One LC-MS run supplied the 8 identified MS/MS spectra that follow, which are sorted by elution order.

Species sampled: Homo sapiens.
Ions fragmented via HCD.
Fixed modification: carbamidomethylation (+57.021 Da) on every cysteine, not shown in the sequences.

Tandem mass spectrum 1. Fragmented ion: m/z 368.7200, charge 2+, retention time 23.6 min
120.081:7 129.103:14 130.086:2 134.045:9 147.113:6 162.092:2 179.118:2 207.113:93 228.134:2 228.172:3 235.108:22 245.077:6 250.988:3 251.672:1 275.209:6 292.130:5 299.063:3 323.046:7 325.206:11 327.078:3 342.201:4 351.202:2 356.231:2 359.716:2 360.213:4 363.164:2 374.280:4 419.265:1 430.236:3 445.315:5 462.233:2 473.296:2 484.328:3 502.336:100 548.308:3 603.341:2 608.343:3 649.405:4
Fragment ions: imm F 120.081, y1-H2O 129.103, y1-NH3 130.086, y1 147.113, a2 207.113, int GAV 228.134, int VK 228.172, b2 235.108, y5²⁺ 251.672, y2 275.209, b3 292.130, y6²⁺ 325.206, int GAVK 356.231, prec-H2O²⁺ 359.716, prec-NH3²⁺ 360.213, b4 363.164, y3 374.280, y4 445.315, b5 462.233, y5 502.336, y6 649.405
Suggested sequence: SFGAVKK
Estimated confidence: 99%
Other candidates: none
Precursor mass error: -3.4 ppm

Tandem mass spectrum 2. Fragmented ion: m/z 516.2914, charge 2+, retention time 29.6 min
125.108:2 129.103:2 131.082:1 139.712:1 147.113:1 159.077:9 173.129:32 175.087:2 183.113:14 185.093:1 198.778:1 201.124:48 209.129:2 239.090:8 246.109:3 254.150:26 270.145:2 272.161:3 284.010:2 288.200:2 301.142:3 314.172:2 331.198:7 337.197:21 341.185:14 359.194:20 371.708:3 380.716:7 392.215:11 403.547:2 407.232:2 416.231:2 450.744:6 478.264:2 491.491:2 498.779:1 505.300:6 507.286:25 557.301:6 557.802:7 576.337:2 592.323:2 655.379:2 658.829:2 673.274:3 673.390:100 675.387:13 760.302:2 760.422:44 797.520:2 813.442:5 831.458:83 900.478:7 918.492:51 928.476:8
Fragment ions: y1-H2O 129.103, int SA-CO 131.082, y1 147.113, int SA 159.077, a2 173.129, b2-H2O 183.113, int SP 185.093, b2 201.124, int SAS 246.109, b3-H2O 254.150, b3 272.161, a4 331.198, y7²⁺ 337.197, b4-H2O 341.185, b4 359.194, y8-H2O²⁺ 371.708, y8²⁺ 380.716, y4 392.215, y9-H2O²⁺ 407.232, y9²⁺ 416.231, y10-H2O²⁺ 450.744, y5 505.300, prec-H2O²⁺ 507.286, y6 576.337, y7-H2O 655.379, y7 673.390, y8 760.422, y9-H2O 813.442, y9 831.458, y10-H2O 900.478, y10 918.492
Suggested sequence: LSASPALGSTK
Estimated confidence: 99%
Other candidates: none
Precursor mass error: +2.3 ppm

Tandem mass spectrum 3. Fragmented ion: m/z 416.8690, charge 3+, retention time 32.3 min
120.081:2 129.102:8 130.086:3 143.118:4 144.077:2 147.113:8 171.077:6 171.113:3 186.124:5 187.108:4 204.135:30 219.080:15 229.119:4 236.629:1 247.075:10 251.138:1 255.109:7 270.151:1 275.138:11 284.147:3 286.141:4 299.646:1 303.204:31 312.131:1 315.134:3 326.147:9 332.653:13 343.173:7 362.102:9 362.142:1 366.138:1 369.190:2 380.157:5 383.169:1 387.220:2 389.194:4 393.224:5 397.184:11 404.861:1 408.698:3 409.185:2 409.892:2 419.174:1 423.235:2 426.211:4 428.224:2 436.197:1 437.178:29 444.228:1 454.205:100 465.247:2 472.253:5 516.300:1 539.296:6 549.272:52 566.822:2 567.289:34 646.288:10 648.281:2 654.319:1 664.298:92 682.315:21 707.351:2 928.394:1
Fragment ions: y1-H2O 129.102, y1-NH3 130.086, int GL-CO 143.118, y1 147.113, int GL 171.113, y2-H2O 186.124, y2-NH3 187.108, y2 204.135, int DM-CO 219.080, int LD 229.119, int DM 247.075, b3-H2O 255.109, y5²⁺ 275.138, int GLD 286.141, y3 303.204, b4-H2O 326.147, y6²⁺ 332.653, int DMD 362.102, y7²⁺ 389.194, b5-H2O 397.184, y8-H2O²⁺ 408.698, b6-H2O 454.205, y5 549.272, b7-H2O 567.289, y6-H2O 646.288, y6 664.298, b8-H2O 682.315
Suggested sequence: GSQAAGLDMDVGK
Estimated confidence: 99%
Other candidates: none
Precursor mass error: +2.9 ppm

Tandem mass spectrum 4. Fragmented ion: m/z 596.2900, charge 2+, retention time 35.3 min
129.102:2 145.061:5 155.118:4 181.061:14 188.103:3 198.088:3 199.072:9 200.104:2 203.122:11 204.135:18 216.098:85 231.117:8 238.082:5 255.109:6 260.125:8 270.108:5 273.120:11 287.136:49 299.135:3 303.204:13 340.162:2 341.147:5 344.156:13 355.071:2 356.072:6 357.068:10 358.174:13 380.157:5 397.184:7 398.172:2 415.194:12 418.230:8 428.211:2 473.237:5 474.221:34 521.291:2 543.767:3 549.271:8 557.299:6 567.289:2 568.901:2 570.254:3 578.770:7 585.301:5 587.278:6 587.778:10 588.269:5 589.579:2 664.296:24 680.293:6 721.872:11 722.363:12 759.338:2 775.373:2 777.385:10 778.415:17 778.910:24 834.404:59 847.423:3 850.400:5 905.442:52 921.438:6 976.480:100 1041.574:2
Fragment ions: y1-H2O 129.102, a2 188.103, b2-H2O 198.088, b2-NH3 199.072, int QA 200.104, y2 204.135, b2 216.098, b3-NH3 270.108, b3 287.136, y3 303.204, b4-H2O 340.162, b4-NH3 341.147, b4 358.174, b5-H2O 397.184, b5-NH3 398.172, b5 415.194, y4 418.230, y11-H2O²⁺ 543.767, y5 549.271, prec-H2O²⁺ 587.278, prec-NH3²⁺ 587.778, y6 664.296, y7 777.385, y8 834.404, y9 905.442, y10 976.480
Suggested sequence: SQAAGLDMDVGK
Estimated confidence: 99%
Other candidates: none
Precursor mass error: +4.5 ppm

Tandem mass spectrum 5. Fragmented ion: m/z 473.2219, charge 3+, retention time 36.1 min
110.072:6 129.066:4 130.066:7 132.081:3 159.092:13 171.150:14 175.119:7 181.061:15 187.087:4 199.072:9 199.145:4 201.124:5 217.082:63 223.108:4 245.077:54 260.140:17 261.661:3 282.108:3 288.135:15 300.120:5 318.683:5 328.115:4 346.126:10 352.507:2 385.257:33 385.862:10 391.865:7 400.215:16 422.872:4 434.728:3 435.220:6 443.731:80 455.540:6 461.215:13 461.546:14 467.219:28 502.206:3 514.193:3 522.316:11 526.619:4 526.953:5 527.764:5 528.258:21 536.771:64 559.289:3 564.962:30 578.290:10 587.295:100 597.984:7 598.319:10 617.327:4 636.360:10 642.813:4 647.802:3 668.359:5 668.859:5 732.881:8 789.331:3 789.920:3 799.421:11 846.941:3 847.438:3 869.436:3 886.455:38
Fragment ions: imm H 110.072, imm W 159.092, y1 175.119, a2 217.082, b2 245.077, int TW-CO 260.140, y4²⁺ 261.661, int TW 288.135, y5²⁺ 318.683, b3-H2O 328.115, b3 346.126, y3 385.257, y9³⁺ 391.865, y6²⁺ 400.215, y7-H2O²⁺ 434.728, y7-NH3²⁺ 435.220, y7²⁺ 443.731, prec-H2O³⁺ 467.219, int SYNH 502.206, b4-H2O 514.193, y4 522.316, y8-H2O²⁺ 527.764, y8-NH3²⁺ 528.258, y8²⁺ 536.771, y9-H2O²⁺ 578.290, y9²⁺ 587.295, y5 636.360, y10-H2O²⁺ 642.813, y6 799.421, y7-NH3 869.436, y7 886.455
Suggested sequence: DETWSYNHPIR
Estimated confidence: 99%
Other candidates: none
Precursor mass error: +1.2 ppm

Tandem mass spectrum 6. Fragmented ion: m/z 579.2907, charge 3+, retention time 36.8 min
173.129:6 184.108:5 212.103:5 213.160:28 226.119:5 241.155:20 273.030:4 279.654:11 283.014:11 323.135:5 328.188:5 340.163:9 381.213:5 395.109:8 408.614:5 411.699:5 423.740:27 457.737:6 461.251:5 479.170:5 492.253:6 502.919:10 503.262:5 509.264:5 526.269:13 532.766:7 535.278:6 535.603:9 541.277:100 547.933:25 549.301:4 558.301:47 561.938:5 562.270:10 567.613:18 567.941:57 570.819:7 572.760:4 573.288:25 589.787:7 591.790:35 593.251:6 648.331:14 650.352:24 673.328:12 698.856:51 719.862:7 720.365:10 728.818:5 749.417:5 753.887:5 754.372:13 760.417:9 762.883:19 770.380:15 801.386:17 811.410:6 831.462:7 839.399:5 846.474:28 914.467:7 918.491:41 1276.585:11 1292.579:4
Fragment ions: a2 184.108, b2 212.103, int PQ 226.119, y5²⁺ 279.654, b3-NH3 323.135, b3 340.163, b7²⁺ 411.699, y8²⁺ 457.737, y4 461.251, y9²⁺ 526.269, y5-NH3 541.277, y5 558.301, prec-H2O³⁺ 573.288, b10²⁺ 589.787, y10²⁺ 591.790, y11²⁺ 648.331, y6 673.328, y12²⁺ 698.856, y13-H2O²⁺ 753.887, y13-NH3²⁺ 754.372, y13²⁺ 762.883, y7 801.386, y14²⁺ 811.410, y8 914.467
Suggested sequence: NPQTIMHIQDPASQR
Estimated confidence: 99%
Other candidates: none
Precursor mass error: +1.8 ppm

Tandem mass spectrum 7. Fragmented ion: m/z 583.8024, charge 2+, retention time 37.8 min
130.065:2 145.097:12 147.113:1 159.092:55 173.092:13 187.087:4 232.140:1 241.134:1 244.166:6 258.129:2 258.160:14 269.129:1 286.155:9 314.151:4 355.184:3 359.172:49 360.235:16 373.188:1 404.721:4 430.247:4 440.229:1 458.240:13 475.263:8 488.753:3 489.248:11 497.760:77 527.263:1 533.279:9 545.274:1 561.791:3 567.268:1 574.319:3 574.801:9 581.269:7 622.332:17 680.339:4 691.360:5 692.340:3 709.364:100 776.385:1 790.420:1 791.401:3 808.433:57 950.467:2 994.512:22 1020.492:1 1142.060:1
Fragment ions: a2 145.097, y1 147.113, imm W 159.092, b2 173.092, int WV-CO 258.160, int WV 286.155, y6²⁺ 355.184, b3 359.172, y3 360.235, int WVS 373.188, y7²⁺ 404.721, a4 430.247, b4-H2O 440.229, b4 458.240, y4 475.263, y8-H2O²⁺ 488.753, y8-NH3²⁺ 489.248, y8²⁺ 497.760, b5-H2O 527.263, y9²⁺ 533.279, b5 545.274, prec-H2O²⁺ 574.801, y5 622.332, y6-H2O 691.360, b6 692.340, y6 709.364, y7-H2O 790.420, y7-NH3 791.401, y7 808.433, y8 994.512, b9 1020.492
Suggested sequence: TAWVSFDGRK
Estimated confidence: 99%
Other candidates: none
Precursor mass error: +1.9 ppm

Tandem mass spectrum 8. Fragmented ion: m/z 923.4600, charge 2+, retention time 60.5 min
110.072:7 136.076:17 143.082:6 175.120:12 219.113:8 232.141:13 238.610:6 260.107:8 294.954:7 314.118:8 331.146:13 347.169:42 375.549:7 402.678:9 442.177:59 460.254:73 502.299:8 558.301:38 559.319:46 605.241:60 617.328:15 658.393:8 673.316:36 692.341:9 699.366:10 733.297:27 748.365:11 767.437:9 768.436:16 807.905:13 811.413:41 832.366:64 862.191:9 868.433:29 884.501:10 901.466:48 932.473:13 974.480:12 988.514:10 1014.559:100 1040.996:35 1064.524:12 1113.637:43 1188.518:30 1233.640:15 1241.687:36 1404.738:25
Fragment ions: imm Y 136.076, y2 232.141, int MQ 260.107, b3 314.118, int AMQ 331.146, y3 347.169, b4 442.177, y4 460.254, y5 559.319, b5 605.241, y6 658.393, b6 733.297, b7 832.366, y8 901.466, y9 1014.559, y10 1113.637, y11 1241.687, y12 1404.738
Suggested sequence: [Gln->pyro-Glu]-QAMQYQVLNEVVIDRG
Estimated confidence: 99%
Other candidates: none
Precursor mass error: -2.0 ppm